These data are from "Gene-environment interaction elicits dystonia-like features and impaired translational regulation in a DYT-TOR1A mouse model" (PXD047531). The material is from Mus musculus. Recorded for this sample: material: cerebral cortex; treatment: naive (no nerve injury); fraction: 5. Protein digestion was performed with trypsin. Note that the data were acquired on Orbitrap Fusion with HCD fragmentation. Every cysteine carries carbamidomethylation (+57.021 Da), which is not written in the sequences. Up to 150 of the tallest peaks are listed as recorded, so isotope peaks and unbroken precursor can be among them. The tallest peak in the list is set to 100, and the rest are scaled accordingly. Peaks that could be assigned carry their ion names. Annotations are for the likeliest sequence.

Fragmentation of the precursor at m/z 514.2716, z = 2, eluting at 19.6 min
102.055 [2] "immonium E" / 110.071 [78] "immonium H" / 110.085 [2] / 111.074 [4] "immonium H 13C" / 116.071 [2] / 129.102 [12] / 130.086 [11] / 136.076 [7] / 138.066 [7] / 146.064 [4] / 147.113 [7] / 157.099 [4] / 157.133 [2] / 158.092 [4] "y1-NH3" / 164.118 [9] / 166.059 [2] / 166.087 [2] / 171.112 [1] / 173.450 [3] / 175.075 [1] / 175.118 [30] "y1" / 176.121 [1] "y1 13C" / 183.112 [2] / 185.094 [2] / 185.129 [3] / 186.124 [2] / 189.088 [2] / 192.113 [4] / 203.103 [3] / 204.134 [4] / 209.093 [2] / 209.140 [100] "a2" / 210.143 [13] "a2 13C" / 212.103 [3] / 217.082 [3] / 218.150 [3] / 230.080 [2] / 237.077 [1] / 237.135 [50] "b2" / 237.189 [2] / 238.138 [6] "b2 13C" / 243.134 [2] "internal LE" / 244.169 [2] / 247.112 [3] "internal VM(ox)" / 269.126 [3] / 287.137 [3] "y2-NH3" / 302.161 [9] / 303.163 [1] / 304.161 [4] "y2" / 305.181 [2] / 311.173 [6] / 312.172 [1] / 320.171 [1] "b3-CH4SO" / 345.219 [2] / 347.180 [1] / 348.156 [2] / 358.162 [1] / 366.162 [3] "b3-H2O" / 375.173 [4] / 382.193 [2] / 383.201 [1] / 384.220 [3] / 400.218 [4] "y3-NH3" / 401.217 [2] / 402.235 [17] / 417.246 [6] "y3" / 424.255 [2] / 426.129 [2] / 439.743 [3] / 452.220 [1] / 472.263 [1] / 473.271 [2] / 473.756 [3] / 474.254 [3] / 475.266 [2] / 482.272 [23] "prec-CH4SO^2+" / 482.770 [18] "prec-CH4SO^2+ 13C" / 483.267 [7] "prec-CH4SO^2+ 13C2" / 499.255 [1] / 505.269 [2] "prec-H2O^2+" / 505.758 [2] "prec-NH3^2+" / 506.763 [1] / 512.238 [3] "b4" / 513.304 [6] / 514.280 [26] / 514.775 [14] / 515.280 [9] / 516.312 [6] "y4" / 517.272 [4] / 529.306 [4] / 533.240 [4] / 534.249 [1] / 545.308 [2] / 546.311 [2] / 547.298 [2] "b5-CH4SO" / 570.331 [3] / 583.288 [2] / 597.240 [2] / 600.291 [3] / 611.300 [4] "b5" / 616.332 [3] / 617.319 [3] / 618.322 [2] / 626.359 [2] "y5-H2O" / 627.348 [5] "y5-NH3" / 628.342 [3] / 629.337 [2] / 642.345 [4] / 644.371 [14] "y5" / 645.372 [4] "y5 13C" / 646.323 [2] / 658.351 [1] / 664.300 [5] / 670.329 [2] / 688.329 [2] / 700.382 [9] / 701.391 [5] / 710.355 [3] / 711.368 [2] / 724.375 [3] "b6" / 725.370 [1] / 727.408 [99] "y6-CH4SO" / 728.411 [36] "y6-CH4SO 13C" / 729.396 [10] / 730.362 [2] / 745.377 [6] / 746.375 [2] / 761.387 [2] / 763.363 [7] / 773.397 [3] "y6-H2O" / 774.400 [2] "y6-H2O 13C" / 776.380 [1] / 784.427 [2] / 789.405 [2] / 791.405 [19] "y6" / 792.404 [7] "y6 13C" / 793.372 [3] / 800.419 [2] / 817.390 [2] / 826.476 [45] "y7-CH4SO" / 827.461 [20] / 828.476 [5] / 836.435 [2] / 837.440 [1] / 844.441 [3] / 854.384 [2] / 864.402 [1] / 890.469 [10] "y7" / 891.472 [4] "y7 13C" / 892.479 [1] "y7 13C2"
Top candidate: HVM(ox)QVLER - 99%
Molecular formula: C43H74N14O13S
Theoretical neutral mass: 1026.5280 Da
Cleavages seen: 7 of 7
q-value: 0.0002
Protein: Required for meiotic nuclear division protein 1 homolog (Rmnd1, Q8CI78)
Protein positions: 247-254
Measured neutral mass: 1026.529 Da
Order not fixed by the main ion series: none